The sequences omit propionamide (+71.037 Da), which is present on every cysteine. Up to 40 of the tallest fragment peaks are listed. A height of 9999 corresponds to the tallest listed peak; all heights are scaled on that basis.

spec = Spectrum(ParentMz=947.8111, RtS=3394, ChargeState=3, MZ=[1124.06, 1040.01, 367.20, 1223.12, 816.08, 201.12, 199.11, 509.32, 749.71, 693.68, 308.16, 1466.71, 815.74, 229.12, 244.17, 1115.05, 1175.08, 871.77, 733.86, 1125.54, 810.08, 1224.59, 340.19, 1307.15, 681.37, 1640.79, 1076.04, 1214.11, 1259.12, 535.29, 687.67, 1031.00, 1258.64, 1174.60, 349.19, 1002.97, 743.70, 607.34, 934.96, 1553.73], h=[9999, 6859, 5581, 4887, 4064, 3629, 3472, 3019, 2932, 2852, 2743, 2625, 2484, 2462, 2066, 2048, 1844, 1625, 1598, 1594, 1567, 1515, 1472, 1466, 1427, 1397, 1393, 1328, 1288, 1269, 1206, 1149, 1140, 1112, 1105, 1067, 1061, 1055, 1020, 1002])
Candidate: EVPAPTPAPLEVSSPETTEEVGDHKPK (almost certain, 99%)
Monoisotopic mass: 2840.4080 Da; Share of listed intensity explained: 71%; Source protein: Na(+)/H(+) exchange regulatory cofactor NHE-RF3 (PDZK1, Q3T0X8); Species: Bos taurus
Fragment annotation: 244.17 = y2, 509.32 = y4, 681.37 = y6, 1466.71 = y13, 733.86 = y13^2, 1553.73 = y14, 1640.79 = y15, 934.96 = y17^2, 1040.01 = y19^2, 1124.06 = y21^2, 1174.60 = y22^2, 1223.12 = y23^2, 1258.64 = y24^2, 1307.15 = y25^2, 871.77 = y25^3, 229.12 = b2, 1031.00 = y19-18^2, 1115.05 = y21-18^2, 1214.11 = y23-18^2, 308.16 = b3-18, 201.12 = a2, 199.11 = internal PT, 340.19 = internal PLE, 367.20 = internal PAPT, 535.29 = internal PAPTPA

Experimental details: Material from Bos taurus was analysed. Sample details: strain: German Holstein; material: kidney cortex and medulla; medium: total mixed ration, 15% crude protein. Enzymatic digestion was performed using trypsin. Data acquired on Q Exactive HF.